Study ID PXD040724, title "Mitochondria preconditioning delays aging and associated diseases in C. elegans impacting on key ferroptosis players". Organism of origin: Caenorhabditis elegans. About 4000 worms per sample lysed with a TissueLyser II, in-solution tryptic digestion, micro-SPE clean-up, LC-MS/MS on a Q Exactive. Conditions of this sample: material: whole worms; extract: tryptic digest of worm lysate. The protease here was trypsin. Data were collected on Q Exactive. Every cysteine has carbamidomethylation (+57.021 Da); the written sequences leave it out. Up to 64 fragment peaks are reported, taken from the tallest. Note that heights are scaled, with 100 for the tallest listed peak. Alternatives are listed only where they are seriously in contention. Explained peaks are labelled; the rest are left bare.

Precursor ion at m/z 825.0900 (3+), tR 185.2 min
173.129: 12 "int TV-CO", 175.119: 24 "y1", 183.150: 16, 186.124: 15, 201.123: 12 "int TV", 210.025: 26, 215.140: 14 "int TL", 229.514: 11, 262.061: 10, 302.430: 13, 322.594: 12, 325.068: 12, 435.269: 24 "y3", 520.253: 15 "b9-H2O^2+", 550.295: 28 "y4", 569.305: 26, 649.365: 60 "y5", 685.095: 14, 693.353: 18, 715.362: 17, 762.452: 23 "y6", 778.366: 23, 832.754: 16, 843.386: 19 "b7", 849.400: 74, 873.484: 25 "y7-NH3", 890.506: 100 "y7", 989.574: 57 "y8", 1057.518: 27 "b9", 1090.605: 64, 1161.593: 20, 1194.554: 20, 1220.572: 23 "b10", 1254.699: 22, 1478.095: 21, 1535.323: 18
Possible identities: {"DNIKEDQTLYYTVQLVDLFR": "99%"}
Mods: none; Molecular formula: C112H173N27O36; Precursor mass error: -2.2 ppm; Share of listed intensity explained: 50%; Bonds covered: 10 of 19; Protein match: peptidylprolyl isomerase (fkb-5, Q95Q60); Species: Caenorhabditis elegans; Neutral mass: 2472.248 Da; Stretches of unproven order: D1-Q7, T8-L9, Y11-T12, L18-F19